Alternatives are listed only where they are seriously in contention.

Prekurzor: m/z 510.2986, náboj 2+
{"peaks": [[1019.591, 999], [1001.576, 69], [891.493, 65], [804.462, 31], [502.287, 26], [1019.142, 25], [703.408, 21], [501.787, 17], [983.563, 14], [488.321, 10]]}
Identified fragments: 1019.591 [p], 891.493 [y8], 804.462 [y7], 703.408 [y6], 501.787 [p-NH3 2+], 488.321 [y4]
Sequence: KSTSQLLSR (prob. 90%)
PTMs: none | Formula: C42H78N14O15 | Calculated monoisotopic mass: 1018.5771 Da | Explained intensity: 90% | Backbone bonds with an ion: 4 of 8 | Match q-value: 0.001 | Species: Homo sapiens | Order not shown by the fragments: S4-Q5, L6-R9

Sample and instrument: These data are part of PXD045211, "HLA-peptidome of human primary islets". The material is from Homo sapiens. The study asks how interferon-alpha changes the HLA class I peptide repertoire presented by pancreatic beta cells, relevant to type 1 diabetes. This dataset holds the validation arm: HLA-I-bound peptides eluted from untreated primary human islet preparations from two non-diabetic donors, each injected twice. The sample: material: pancreatic islets; clinical group: non-diabetic donor; treatment: none (untreated); extract: HLA class I-bound peptides (W6/32 immunoprecipitation). Was there a digestion step? No, the peptides were measured without protease treatment. Analysis was carried out on timsTOF SCP.